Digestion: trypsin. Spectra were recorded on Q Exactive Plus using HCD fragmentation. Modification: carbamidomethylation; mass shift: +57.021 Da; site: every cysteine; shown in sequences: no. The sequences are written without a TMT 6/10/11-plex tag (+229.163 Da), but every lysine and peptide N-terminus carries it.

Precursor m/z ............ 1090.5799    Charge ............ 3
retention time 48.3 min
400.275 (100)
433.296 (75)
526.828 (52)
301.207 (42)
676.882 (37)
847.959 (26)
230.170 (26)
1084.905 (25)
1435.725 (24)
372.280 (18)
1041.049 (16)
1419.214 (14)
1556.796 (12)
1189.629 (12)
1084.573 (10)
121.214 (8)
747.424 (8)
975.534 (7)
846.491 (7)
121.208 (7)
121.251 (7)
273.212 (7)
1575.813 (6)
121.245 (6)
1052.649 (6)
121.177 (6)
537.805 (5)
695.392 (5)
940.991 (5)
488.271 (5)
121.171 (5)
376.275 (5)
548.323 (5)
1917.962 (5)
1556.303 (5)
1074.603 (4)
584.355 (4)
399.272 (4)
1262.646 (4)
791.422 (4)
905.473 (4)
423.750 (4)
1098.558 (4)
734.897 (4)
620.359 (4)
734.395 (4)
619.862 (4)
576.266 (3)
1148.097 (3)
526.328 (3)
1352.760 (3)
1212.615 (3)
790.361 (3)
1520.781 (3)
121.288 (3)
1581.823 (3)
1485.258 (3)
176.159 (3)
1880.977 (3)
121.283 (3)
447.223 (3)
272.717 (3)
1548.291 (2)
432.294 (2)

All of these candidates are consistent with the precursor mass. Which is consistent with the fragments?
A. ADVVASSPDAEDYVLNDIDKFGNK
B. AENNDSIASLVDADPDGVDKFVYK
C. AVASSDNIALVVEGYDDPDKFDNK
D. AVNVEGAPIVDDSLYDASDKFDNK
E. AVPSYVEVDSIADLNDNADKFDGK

E fits best. Per candidate, the matched b and y ions number 4 for A, 3 for B, 5 for C, 5 for D and 33 for E.

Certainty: confident
Peaks accounted for:
* 400.275 = b2
* 433.296 = y2
* 526.828 = y5++
* 301.207 = b1
* 676.882 = y8++
* 847.959 = y11++
* 230.170 = intact tag
* 1084.905 = precursor-NH3+++
* 1435.725 = y22++
* 372.280 = a2
* 1041.049 = y15++
* 1419.214 = b22++
* 1189.629 = b9
* 1084.573 = precursor-H2O+++
* 747.424 = b5
* 975.534 = b7
* 846.491 = b6
* 273.212 = a1
* 1575.813 = b13
* 1052.649 = y5
* 695.392 = y4
* 940.991 = y13++
* 376.275 = y1
* 548.323 = y3
* 1917.962 = b16
* 1074.603 = b8
* 584.355 = b4
* 791.422 = y10++
* 905.473 = y12++
* 1098.558 = y16++
* 734.897 = y9++ isotope
* 620.359 = internal-DKF
* 734.395 = y9++
* 619.862 = y7++
* 576.266 = internal-PSYVE
* 1148.097 = y17++
* 1352.760 = y8
* 1212.615 = y18++
* 1581.823 = y10
* 1485.258 = y23++
* 1880.977 = y13
* 447.223 = internal-VPSY